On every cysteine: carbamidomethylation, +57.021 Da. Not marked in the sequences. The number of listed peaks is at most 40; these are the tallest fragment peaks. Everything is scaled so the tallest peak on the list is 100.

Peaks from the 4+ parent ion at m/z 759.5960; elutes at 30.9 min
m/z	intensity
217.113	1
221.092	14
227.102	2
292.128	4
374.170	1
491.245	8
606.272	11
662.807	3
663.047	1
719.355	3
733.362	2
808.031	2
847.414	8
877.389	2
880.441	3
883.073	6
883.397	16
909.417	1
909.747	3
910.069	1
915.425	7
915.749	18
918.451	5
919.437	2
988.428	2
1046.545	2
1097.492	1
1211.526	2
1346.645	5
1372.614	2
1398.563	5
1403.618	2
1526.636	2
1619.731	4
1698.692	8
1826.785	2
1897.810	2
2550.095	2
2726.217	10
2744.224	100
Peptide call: GYAPPEFQQSSSHGTDGAGDKAGAIN(+0.98)GTEGK
Certainty: probable
Modified residues: deamidation on N26
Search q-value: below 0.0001
Species: Sordaria macrospora
Peak assignments:
- b2, 221.092
- internal PE, 227.102
- b3, 292.128
- internal PEF, 374.170
- y5, 491.245
- y6, 606.272
- y7, 719.355
- y9, 847.414
- y27³⁺, 883.073
- y28³⁺, 915.425
- y10, 918.451
- y11, 1046.545
- y15, 1346.645
- y28²⁺, 1372.614
- y18, 1619.731
- y28-H2O, 2726.217
- y28, 2744.224

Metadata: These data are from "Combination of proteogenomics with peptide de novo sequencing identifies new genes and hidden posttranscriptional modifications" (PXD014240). The sample analysed here came from Sordaria macrospora. The sample: strain: R19027 (wild type); genotype: wild type; genome: PRJNA391581; material: mycelium; time: 7 days; medium: BMM liquid medium; method: trypsin digestion, pH 8. Proteins were digested with trypsin.